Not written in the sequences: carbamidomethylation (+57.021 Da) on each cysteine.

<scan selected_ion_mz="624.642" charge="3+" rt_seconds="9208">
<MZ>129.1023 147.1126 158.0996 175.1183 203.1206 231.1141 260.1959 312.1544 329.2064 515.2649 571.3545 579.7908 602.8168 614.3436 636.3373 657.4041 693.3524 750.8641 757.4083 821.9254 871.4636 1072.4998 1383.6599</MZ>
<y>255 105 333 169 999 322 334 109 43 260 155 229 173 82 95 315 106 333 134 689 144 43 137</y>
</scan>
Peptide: [Gln->pyro-Glu]-QFLDNLEGEADPEKKR
Reliability: probable
Modifications: cyclisation to pyroglutamate on the N-terminus
Theoretical neutral mass: 1870.9061 Da
From protein: GMP synthase [glutamine-hydrolyzing] (guaA, Q88P21)
Position in protein: 293-308
Species: Pseudomonas putida
Observed mass: 1870.904 Da
Order not fixed by the main ion series: Q1-L3, G8-D11, P12-K15
Assignments: 175.1183 (y1), 657.4041 (y5), 329.2064 (y5²⁺), 515.2649 (y9²⁺), 579.7908 (y10²⁺), 636.3373 (y11²⁺), 693.3524 (y12²⁺), 750.8641 (y13²⁺), 231.1141 (a2)

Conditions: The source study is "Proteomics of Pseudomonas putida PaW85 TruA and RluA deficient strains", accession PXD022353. Taxon: Pseudomonas putida KT2440. The sample: strain: PaW85 (KT2440 isogenic); material: whole cells; genotype: wild type; medium: M9 glucose + casamino acids; time: mid-log phase. The digesting enzyme was trypsin. Recorded on LTQ Orbitrap XL.